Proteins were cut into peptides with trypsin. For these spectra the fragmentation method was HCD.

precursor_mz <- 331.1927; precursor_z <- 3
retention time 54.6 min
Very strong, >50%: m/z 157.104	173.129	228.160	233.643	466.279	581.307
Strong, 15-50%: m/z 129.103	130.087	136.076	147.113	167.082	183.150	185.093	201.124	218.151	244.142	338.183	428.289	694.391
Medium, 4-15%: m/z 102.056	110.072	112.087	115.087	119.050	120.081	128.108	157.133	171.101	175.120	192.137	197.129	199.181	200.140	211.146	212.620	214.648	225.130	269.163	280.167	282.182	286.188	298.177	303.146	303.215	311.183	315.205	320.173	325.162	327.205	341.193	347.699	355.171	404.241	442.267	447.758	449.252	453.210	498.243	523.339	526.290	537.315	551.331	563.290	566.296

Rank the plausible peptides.
PSLIDYRK
How sure: firm, 99%
Other candidates: none

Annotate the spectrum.
y1 +K 147.11
y2 +R 303.22
y3 +Y 466.28
y3++ 233.64
y4 +D 581.31
y5 +I 694.39
y5++ 347.70
y6++ +L 404.24
y7++ +S 447.76
b2 +PS 185.09
b3 +L 298.18
b5 +ID 526.29
y1-H2O 129.10
y1-NH3 130.09
y2-NH3 286.19
y3-NH3 449.25
y3-NH3++ 225.13
y4-H2O 563.29
b2-H2O 167.08
b3-H2O 280.17
immonium R-NH3 112.09
immonium Y 136.08

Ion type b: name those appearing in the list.
b2, b3 and b5.

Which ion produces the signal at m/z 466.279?
m/z 466.279 is assigned as y3, that is, the last 3 residues (YRK), charge 1+.

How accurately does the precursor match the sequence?
The theoretical value, m/z 331.1906, yields a relative error of +6.5 ppm.

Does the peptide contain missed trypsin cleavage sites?
Missed cleavage count: 1; located after R7.